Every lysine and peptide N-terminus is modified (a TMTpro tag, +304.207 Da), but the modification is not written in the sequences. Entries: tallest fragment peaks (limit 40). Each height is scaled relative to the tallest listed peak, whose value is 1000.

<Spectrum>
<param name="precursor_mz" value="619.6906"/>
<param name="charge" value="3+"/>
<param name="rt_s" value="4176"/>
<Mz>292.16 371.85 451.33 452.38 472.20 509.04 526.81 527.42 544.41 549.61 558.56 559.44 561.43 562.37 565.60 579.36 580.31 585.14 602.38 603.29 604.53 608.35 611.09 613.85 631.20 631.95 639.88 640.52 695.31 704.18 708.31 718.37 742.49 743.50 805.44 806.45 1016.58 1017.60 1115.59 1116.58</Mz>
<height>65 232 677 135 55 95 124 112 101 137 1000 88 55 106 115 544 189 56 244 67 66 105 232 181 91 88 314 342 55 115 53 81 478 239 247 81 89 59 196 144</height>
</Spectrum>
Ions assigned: 451.33 -> y1 | 579.36 -> y2 | 742.49 -> y3 | 371.85 -> y3^2 | 526.81 -> y6^2 | 718.37 -> b3 | 805.44 -> b4 | 1016.58 -> b6 | 509.04 -> b6^2 | 1115.59 -> b7 | 558.56 -> b7^2 | 639.88 -> b8^2 | 704.18 -> b9^2 | 562.37 -> y2-NH3 | 613.85 -> parent-H2O^3 | 452.38 -> y1 M+1 | 580.31 -> y2 M+1 | 743.50 -> y3 M+1 | 806.45 -> b4 M+1 | 1017.60 -> b6 M+1 | 1116.58 -> b7 M+1
Best match: WLNSPNVYQK
Assignment confidence: 0.99
Modified residues: only the fixed ones
Elemental formula: C74[13C]14H135N17[15N]4O22
Theoretical neutral mass: 1856.0442 Da
Explained intensity: 71%
Bonds covered: 6 of 9
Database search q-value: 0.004
Precursor neutral mass: 1856.050 Da

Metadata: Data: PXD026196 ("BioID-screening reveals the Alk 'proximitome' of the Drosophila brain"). Sample from Drosophila melanogaster. Digestion: trypsin. Spectra from Orbitrap Fusion Lumos, fragmentation method CID. Fragment tolerance: 0.5 m/z.